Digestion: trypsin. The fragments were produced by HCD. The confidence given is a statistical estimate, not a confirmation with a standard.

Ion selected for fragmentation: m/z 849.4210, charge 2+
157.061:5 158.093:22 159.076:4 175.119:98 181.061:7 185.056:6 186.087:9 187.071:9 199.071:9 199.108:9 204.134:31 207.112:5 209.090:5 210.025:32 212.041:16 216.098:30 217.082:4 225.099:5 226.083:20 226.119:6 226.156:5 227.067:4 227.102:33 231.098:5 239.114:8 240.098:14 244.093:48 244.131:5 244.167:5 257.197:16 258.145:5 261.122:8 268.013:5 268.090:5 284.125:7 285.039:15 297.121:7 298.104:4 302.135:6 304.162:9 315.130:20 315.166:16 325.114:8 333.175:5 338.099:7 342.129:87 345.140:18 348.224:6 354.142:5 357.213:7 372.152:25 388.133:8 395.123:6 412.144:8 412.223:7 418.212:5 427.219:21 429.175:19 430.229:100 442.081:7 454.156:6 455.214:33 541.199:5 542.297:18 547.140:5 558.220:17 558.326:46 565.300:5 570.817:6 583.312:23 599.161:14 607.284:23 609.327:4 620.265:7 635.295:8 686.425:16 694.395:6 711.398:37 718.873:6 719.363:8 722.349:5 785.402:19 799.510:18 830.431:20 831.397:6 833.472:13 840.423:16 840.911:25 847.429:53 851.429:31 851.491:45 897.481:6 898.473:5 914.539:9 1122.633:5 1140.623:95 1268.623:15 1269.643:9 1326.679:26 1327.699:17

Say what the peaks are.
430.229 [y4], 1140.623 [y10], 342.129 [int(PED)], 244.093 [b2], 558.326 [y5], 455.214 [int(PEDL)], 204.134 [y2], 216.098 [a2], 1326.679 [y12], 372.152 [b3], 840.911 [precursor-NH3 2+], 583.312 [int(PEDLK)], 315.130 [int(EQG)], 226.083 [b2-H2O], 429.175 [b4], 799.510 [y7], 558.220 [b5], 315.166 [y3-H2O], 840.423 [precursor-H2O 2+], 686.425 [y6], 1268.623 [b11], 914.539 [y8], 719.363 [y13-NH3 2+], 412.144 [b4-NH3], 297.121 [int(EQG-H2O)], 412.223 [y4-H2O], 284.125 [int(GEP)], 357.213 [int(DLK)], 570.817 [y10 2+], 718.873 [y13-H2O 2+], 1122.633 [y10-H2O], 333.175 [y3], 541.199 [b5-NH3], 354.142 [b3-H2O], 227.067 [b2-NH3]

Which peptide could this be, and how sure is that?
* NEQGEPEDLKKPEGK | 99%